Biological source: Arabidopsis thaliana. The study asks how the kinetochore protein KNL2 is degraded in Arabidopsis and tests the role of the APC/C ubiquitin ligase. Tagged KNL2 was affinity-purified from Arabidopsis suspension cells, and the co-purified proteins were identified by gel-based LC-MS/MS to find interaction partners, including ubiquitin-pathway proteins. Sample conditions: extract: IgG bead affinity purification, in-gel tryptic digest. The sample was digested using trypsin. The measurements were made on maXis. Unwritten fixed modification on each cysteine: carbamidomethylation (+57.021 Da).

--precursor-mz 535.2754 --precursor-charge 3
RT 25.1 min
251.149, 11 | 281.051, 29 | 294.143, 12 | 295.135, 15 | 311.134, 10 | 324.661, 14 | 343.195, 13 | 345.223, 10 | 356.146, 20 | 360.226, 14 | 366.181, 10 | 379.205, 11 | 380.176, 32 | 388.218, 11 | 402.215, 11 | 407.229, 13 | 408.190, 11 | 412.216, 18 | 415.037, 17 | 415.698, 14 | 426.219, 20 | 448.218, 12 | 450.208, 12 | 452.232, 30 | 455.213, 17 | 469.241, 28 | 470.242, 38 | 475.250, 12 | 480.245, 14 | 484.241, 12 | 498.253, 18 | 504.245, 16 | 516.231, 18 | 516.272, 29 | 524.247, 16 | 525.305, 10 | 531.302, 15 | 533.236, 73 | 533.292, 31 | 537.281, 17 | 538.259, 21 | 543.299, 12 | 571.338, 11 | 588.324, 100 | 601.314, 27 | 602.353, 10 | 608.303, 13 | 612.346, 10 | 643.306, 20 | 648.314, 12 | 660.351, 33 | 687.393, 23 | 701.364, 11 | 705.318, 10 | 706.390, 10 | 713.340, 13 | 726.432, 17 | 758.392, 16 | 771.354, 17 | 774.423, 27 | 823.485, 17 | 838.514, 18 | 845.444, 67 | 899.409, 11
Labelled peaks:
345.223: y_3
379.205: y_7-NH3²⁺
380.176: b_6²⁺
415.698: b_7²⁺
450.208: b_8-H2O²⁺
531.302: y_4
588.324: y_5
687.393: y_6
774.423: y_7
899.409: b_8-H2O
Sequences that fit:
* DLHHQQASVGWVAR - 99%
Modifications: none
Elemental formula: C70H106N24O20
Theoretical neutral mass: 1602.8015 Da
Error: +1.8 ppm
Share of listed intensity explained: 20%